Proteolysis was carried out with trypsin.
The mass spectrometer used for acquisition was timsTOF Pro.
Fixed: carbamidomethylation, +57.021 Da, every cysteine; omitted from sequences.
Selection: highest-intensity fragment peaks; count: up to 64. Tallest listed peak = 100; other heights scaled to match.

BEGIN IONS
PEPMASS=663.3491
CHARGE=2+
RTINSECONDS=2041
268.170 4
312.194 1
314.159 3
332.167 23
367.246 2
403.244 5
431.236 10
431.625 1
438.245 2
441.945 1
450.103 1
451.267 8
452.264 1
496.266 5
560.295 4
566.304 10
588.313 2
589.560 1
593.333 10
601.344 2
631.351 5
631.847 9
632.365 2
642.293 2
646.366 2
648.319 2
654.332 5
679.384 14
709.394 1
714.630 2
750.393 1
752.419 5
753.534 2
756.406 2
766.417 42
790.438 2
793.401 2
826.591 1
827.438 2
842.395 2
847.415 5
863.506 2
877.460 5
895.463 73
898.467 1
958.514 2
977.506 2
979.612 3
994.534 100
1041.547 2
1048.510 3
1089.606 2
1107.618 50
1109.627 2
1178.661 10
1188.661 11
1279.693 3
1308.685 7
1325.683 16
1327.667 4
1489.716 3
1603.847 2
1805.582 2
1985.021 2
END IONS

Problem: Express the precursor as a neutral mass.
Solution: 1324.684 Da, from (m/z − 1.00728) × 2.

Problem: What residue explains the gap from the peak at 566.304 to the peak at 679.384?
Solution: The residue matching the gap of 113.080 is leucine or isoleucine (L/I), residue mass 113.084.

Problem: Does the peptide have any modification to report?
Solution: Yes, it carries oxidation on M1.

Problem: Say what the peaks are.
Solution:
451.267  y3 +YLR
566.304  y4 +D
679.384  y5 +L
766.417  y6 +S
895.463  y7 +E
994.534  y8 +V
1107.618  y9 +L
1178.661  y10 +A
332.167  b3 +M[Oxidation]AL
431.236  b4 +V
877.460  y7-H2O
977.506  y8-NH3
1089.606  y9-H2O
268.170  b3-CH4SO
314.159  b3-H2O
403.244  a4
631.351  prec-CH4SO²⁺
1325.683  prec

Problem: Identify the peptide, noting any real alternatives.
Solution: M[Oxidation]ALVESLDYLR [firm]

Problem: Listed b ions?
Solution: b3 and b4.

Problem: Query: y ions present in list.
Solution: y3, y4, y5, y6, y7, y8, y9 and y10.

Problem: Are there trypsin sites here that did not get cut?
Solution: No missed cleavages.

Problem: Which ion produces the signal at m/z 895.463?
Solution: That's y7 at m/z 895.463, in other words the last 7 residues (ESLDYLR), charge 1+.